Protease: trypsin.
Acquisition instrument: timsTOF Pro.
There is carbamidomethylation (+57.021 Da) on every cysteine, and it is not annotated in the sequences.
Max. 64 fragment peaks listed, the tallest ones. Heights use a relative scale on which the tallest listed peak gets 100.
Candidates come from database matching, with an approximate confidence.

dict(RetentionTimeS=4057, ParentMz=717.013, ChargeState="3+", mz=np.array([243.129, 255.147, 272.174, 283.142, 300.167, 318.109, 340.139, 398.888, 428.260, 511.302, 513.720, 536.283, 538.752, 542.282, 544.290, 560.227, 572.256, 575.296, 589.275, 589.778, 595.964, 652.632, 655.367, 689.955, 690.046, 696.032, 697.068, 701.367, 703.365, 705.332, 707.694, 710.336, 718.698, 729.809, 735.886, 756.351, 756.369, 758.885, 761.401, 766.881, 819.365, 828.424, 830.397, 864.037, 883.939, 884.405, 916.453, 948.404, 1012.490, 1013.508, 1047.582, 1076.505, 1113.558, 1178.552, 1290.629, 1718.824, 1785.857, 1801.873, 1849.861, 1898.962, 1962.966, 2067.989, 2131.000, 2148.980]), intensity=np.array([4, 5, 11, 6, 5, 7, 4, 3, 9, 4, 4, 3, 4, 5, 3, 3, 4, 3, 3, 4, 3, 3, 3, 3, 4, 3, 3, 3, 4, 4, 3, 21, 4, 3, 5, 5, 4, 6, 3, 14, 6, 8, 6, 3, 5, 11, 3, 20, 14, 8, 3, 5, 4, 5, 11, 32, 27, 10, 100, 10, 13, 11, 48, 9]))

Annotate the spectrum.
428.260: y4
575.296: y5 +M(ox)
819.365: y7 +DE
948.404: y8 +E
1076.505: y9 +K
538.752: y9++
589.275: y10++ +T
1290.629: y11 +L
710.336: y12++ +E
766.881: y13++ +I
1718.824: y15 +GE
1849.861: y16 +M
1962.966: y17 +I
300.167: b2 +WI
884.405: y8-CH4SO
1785.857: y16-CH4SO
272.174: a2
318.109: int MGE
589.778: y10++ 13C

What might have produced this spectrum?
WIMGEIELTKEDEM(ox)PVGR (99%)